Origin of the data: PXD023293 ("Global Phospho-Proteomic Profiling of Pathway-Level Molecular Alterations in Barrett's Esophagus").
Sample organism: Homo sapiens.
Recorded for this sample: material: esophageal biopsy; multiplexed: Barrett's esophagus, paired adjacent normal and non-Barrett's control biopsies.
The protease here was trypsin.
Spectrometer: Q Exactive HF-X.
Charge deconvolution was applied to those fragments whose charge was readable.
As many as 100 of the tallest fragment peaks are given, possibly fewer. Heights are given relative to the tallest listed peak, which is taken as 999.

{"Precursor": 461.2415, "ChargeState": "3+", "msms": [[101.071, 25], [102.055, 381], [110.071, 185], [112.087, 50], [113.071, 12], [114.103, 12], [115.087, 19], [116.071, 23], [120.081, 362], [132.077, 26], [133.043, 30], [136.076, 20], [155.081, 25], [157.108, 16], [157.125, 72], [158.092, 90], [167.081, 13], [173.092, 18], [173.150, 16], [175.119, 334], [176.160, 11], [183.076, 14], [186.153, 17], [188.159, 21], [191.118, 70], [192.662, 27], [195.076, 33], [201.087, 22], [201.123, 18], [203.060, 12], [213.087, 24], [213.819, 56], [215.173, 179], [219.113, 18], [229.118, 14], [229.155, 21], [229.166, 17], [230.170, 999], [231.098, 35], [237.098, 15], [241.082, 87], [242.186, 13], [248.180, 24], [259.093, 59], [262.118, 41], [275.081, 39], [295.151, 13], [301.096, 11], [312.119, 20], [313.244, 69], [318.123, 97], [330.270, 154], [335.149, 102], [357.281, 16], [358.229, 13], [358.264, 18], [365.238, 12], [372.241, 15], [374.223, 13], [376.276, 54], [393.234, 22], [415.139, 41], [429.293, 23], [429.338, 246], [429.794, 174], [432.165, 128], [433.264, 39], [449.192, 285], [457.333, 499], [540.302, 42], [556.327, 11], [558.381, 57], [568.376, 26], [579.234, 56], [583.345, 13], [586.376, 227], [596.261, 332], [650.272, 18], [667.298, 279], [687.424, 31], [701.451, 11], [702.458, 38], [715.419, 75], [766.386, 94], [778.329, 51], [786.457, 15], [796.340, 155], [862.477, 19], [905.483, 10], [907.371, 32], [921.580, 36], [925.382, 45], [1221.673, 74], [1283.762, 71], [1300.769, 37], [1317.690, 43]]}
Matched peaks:
  175.119 y1 +R
  335.149 y2 +C(cam)
  449.192 y3 +N
  596.261 y4 +F
  667.298 y5 +A
  796.340 y6 +E
  925.382 y7 +E
  457.333 b2 +K(tmt)V
  586.376 b3 +E
  715.419 b4 +E
  786.457 b5 +A
  157.108 y1-H2O
  158.092 y1-NH3
  318.123 y2-NH3
  432.165 y3-NH3
  579.234 y4-NH3
  650.272 y5-NH3
  778.329 y6-H2O
  907.371 y7-H2O
  330.270 a1
  429.338 a2
  558.381 a3
  687.424 a4
  173.092 int. EA-CO
  183.076 int. EA-H2O
  191.118 int. AF-CO
  201.087 int. EA
  201.123 int. VE-CO
  219.113 int. AF
  229.118 int. VE
  231.098 int. EE-CO
  241.082 int. EE-H2O
  259.093 int. EE
  262.118 int. FN
  275.081 int. NC(cam)
  102.055 Imm-E
  112.087 Imm-R-NH3
  120.081 Imm-F
  133.043 Imm-C(cam)
  230.170 cleaved tag
Sequence: K(tmt)VEEAFNC(cam)R [95%]
Chemical formula: C56[13C]4H97N16[15N]O18S; Error: +0.3 ppm; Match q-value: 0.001; Precursor neutral mass: 1380.703 Da